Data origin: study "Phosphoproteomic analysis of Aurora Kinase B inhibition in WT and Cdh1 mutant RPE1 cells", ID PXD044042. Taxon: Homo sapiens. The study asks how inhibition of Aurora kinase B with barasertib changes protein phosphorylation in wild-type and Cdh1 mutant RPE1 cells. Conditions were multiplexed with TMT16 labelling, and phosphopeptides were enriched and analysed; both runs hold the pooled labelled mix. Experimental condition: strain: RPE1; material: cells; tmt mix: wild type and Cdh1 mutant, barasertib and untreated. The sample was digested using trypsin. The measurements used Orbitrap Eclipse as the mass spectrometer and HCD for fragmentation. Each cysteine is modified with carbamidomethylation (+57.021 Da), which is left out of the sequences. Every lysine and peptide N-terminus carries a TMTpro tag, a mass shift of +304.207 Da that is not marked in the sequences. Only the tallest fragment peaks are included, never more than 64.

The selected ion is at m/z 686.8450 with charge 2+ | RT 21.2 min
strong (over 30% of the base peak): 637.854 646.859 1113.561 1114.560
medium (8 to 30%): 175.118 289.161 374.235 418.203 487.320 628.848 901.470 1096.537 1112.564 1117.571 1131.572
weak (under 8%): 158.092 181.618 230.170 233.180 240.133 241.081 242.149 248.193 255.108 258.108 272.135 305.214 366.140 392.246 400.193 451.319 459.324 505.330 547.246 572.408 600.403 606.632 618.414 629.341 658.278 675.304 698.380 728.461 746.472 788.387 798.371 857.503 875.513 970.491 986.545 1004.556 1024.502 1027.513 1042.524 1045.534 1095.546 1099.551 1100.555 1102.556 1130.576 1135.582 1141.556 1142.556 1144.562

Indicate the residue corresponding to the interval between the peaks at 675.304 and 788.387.
For a gap of 113.083, the match is leucine or isoleucine (L/I), with residue mass 113.084.

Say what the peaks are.
158.092 y1-17 | 175.118 y1 | 272.135 y2-17 | 289.161 y2 | 305.214 intact tag | 400.193 y3-18 | 418.203 y3 | 487.320 b2-98 | 547.246 y4 | 600.403 b3-98 | 637.854 p-98^2+ | 658.278 y5-17 | 675.304 y5 | 698.380 b3 | 728.461 b4-98 | 788.387 y6 | 857.503 b5-98 | 901.470 y7 | 986.545 b6-98

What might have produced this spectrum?
S[Phospho]ILQEENR, confident